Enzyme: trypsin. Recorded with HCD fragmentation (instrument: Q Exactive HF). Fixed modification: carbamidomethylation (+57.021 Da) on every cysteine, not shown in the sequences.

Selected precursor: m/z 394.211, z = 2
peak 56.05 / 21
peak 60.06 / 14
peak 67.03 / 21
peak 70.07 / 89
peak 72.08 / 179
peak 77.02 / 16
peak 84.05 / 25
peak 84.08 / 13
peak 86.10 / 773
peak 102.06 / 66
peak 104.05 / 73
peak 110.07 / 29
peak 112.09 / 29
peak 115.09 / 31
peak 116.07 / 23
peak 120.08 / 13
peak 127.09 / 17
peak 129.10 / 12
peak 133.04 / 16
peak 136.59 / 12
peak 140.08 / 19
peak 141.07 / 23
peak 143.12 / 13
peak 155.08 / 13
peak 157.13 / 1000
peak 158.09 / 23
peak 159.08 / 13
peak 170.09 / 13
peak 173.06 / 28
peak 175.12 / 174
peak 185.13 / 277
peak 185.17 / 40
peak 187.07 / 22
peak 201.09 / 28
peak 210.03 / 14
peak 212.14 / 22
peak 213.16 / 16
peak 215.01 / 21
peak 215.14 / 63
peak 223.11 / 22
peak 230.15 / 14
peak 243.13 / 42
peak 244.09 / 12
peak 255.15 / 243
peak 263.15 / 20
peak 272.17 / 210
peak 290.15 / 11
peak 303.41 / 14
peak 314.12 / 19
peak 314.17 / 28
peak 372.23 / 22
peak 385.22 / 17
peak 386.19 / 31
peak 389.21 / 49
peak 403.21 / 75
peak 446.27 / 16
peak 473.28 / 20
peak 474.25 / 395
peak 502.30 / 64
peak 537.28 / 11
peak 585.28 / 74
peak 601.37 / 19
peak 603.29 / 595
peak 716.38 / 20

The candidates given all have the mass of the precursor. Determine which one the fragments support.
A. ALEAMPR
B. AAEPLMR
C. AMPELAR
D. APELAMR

Result: A, ALEAMPR. b and y ions matched to peaks: 8 for A, 2 for B, 2 for C and 2 for D.

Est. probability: 99%
Fragment ions: 157.13 is a2 | 86.10 is Imm-L/I | 603.29 is y5 | 474.25 is y4 | 185.13 is b2 | 255.15 is y2-17 | 272.17 is y2 | 175.12 is y1 | 70.07 is Imm-P | 403.21 is y3 | 585.28 is y5-18 | 104.05 is Imm-M | 102.06 is Imm-E | 215.14 is internal-LE-28 | 243.13 is internal-LE | 386.19 is y3-17 | 112.09 is Imm-R-17 | 314.17 is b3 | 201.09 is internal-EA | 84.05 is Imm-E-18 | 158.09 is y1-17 | 716.38 is y6